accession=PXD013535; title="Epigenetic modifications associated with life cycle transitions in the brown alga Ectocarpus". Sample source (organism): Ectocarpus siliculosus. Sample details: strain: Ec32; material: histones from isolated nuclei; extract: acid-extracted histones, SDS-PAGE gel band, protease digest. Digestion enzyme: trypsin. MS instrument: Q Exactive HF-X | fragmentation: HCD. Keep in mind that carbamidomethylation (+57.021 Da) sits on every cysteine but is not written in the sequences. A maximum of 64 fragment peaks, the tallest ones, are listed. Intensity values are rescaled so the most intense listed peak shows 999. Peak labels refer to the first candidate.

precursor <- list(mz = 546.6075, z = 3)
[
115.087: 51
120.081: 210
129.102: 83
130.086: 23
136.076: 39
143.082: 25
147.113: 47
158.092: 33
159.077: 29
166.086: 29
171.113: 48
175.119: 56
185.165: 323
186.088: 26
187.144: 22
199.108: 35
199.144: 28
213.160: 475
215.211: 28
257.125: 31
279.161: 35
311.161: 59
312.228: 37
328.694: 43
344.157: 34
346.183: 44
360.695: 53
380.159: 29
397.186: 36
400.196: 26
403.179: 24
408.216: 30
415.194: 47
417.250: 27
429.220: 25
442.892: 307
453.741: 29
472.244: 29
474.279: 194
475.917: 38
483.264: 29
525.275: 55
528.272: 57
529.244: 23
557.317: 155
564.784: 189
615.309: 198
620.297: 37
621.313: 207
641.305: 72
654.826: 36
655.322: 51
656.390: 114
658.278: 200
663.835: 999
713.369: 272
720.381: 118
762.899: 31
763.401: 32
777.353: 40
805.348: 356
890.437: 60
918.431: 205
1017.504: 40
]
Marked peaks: 147.113 [y1]; 474.279 [y5]; 621.313 [y6]; 311.161 [y6(2+)]; 720.381 [y7]; 360.695 [y7(2+)]; 400.196 [b3]; 529.244 [b4]; 658.278 [b5]; 805.348 [b6]; 403.179 [b6(2+)]; 918.431 [b7]; 1017.504 [b8]; 129.102 [y1-H2O]; 130.086 [y1-NH3]; 557.317 [y6-CH4SO]; 279.161 [y6-CH4SO(2+)]; 328.694 [y7-CH4SO(2+)]; 777.353 [a6]; 890.437 [a7]; 525.275 [prec-CH4SO(3+)]; 120.081 [immonium F]
Match: RQDEEFIVM(ox)GGGRK
ID confidence: almost certain
Lower-ranked matches: none
Chemical formula: C68H112N22O23S
Precursor error: +0.9 ppm
Backbone bonds with an ion: 8 of 13
Protein's organism: Ectocarpus siliculosus
Measured neutral mass: 1636.801 Da
Stretches of unproven order: R1-D3, G10-R13